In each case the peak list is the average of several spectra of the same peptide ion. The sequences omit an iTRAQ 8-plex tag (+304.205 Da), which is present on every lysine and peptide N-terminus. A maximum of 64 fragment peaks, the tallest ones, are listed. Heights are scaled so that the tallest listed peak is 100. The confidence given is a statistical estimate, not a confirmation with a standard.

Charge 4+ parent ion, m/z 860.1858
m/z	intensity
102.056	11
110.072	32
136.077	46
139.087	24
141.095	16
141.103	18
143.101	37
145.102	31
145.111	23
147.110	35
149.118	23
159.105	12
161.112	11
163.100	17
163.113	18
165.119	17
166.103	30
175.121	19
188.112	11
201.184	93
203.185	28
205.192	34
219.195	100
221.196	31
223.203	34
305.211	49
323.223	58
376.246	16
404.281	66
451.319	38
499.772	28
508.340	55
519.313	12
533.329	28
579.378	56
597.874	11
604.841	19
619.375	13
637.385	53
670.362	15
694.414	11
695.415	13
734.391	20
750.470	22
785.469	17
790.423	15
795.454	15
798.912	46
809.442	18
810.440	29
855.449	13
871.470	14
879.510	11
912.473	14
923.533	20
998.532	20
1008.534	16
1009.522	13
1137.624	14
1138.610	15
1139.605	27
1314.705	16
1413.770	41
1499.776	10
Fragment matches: y1 +K = 451.319 | y2 +G = 508.340 | y3 +E = 637.385 | y4 +I = 750.470 | y5 +E = 879.510 | b1 +V = 404.281 | b2 +D = 519.313 | b6 = 998.532 | b6^2+ = 499.772 | b8^2+ +PL = 604.841 | b9^2+ +M = 670.362 | b10^2+ +Q = 734.391 | b11^2+ +E = 798.912 | b12^2+ +I = 855.449 | b13^2+ +N = 912.473 | y3-18 = 619.375 | immonium E = 102.056 | immonium H = 110.072 | immonium Y = 136.077 | intact tag = 305.211
Plausible peptides:
* VDRDHAPLMQEINQTGGYNDEIEGK: 99%
Modified residues: only the fixed ones; Theoretical neutral mass: 3436.7143 Da; From protein: ATP synthase subunit alpha (atpA, P0ABB0); Protein positions: 475-499; Order not shown by the fragments: R3-A6, P7-L8, Q14-D20

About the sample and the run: The sample was taken from Escherichia coli. Frag. method: HCD.